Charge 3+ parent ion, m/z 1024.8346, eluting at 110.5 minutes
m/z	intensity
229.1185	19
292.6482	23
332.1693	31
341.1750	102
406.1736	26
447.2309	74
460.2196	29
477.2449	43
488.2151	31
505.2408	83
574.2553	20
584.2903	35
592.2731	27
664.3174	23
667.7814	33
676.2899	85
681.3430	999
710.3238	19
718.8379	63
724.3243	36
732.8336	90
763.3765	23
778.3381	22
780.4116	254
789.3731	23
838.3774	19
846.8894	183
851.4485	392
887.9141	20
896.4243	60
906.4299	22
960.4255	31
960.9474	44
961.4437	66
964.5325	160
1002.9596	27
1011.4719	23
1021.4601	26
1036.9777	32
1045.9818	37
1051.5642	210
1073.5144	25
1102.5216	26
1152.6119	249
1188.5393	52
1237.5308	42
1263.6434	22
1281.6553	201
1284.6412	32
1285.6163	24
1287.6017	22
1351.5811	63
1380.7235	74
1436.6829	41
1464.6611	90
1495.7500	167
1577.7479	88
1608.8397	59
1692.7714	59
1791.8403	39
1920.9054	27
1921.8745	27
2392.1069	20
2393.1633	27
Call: FGSNVSGEKDSENIIDVETSLAVPHGGGTR
Chance of being right: 99%
Formula: C129H206N38O49
Error: +0.8 ppm
Share of listed intensity explained: 90%
Bond coverage: 20 of 29
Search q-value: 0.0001
Observed mass: 3071.482 Da
Ion assignments:
447.2309 → y5+
584.2903 → y6+
292.6482 → y6++
681.3430 → y7+
341.1750 → y7++
780.4116 → y8+
851.4485 → y9+
964.5325 → y10+
1051.5642 → y11+
1152.6119 → y12+
1281.6553 → y13+
1380.7235 → y14+
1495.7500 → y15+
1608.8397 → y16+
1284.6412 → y25++
406.1736 → b4+
505.2408 → b5+
592.2731 → b6+
778.3381 → b8+
906.4299 → b9+
1021.4601 → b10+
1237.5308 → b12+
1351.5811 → b13+
676.2899 → b13++
1464.6611 → b14+
732.8336 → b14++
1577.7479 → b15+
789.3731 → b15++
1692.7714 → b16+
846.8894 → b16++
1791.8403 → b17+
896.4243 → b17++
960.9474 → b18++
1011.4719 → b19++
664.3174 → y7-NH3+
332.1693 → y7-H2O++
1263.6434 → y13-H2O+
488.2151 → b5-NH3+
667.7814 → b13-NH3++
724.3243 → b14-NH3++
838.3774 → b16-NH3++
887.9141 → b17-NH3++
1002.9596 → b19-NH3++
1045.9818 → b20-H2O++
1102.5216 → b21-H2O++
477.2449 → a5+
229.1185 → internal ID
961.4437 → b18++ isotope

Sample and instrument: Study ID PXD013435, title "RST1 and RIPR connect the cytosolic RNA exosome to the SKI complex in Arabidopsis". The sample comes from Arabidopsis thaliana. Experimental condition: strain: Col-0; material: flower buds. Protease used: trypsin. Source instrument: Q Exactive.